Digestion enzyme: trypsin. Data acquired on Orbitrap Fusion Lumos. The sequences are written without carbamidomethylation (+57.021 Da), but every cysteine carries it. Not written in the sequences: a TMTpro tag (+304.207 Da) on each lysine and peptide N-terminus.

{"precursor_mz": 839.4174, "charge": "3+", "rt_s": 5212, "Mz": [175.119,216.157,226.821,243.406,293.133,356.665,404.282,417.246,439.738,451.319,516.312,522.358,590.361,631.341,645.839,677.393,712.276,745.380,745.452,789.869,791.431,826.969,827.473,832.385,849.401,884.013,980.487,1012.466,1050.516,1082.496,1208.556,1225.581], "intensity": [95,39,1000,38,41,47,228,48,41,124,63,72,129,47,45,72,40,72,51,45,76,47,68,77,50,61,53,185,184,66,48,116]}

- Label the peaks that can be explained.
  {"y1": 175.12, "b1": 404.28, "y3": 417.25, "y4": 516.31, "b2": 590.36, "y5": 631.34, "b3": 677.39, "b4": 791.43, "y6-NH3": 832.39, "y6": 849.40, "y7": 1012.47, "b7": 1050.52, "y9-NH3": 1208.56, "y9": 1225.58}

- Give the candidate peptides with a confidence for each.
  VWSNSGDLQNVYW[+31.9898]DVLER
Probability correct: 90%

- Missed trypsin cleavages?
  Missed sites: 0.

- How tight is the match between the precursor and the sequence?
  theoretical_mz=839.4174; error=0.0 ppm.